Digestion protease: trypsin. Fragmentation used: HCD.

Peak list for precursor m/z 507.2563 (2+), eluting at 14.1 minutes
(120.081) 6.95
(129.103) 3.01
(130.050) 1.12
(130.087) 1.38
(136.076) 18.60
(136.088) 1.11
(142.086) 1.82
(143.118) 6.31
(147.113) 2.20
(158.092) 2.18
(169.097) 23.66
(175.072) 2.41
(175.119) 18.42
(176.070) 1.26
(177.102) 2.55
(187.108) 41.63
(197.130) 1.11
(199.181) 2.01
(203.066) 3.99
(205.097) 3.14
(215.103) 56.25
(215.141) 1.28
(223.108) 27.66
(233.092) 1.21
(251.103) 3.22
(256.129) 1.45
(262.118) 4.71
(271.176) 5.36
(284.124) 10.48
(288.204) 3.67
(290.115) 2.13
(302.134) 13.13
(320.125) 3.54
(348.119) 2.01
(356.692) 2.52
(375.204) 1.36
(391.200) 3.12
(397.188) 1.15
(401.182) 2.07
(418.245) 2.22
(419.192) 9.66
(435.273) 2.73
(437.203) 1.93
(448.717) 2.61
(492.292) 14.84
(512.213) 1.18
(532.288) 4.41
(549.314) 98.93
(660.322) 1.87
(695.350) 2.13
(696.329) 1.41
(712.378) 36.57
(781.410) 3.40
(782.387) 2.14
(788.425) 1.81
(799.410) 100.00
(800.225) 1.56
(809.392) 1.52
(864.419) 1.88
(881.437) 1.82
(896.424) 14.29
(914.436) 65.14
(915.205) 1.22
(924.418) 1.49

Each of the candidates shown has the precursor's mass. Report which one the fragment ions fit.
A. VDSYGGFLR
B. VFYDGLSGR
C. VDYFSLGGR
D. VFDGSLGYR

Option: A; peptide: VDSYGGFLR. Compare the matched b and y ions: 11 for A, 4 for B, 5 for C and 3 for D.

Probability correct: 99%
Ion assignments: 175.119 = y1 | 288.204 = y2 | 435.273 = y3 | 492.292 = y4 | 549.314 = y5 | 712.378 = y6 | 356.692 = y6²⁺ | 799.410 = y7 | 914.436 = y8 | 215.103 = b2 | 302.134 = b3 | 158.092 = y1-NH3 | 271.176 = y2-NH3 | 418.245 = y3-NH3 | 532.288 = y5-NH3 | 695.350 = y6-NH3 | 782.387 = y7-NH3 | 391.200 = y7-H2O²⁺ | 896.424 = y8-H2O | 448.717 = y8-H2O²⁺ | 284.124 = b3-H2O | 187.108 = a2 | 175.072 = int DS-CO | 177.102 = int GF-CO | 203.066 = int DS | 205.097 = int GF | 223.108 = int SY-CO | 233.092 = int SY-H2O | 251.103 = int SY | 262.118 = int GGF | 375.204 = int GGFL | 120.081 = immonium F | 136.076 = immonium Y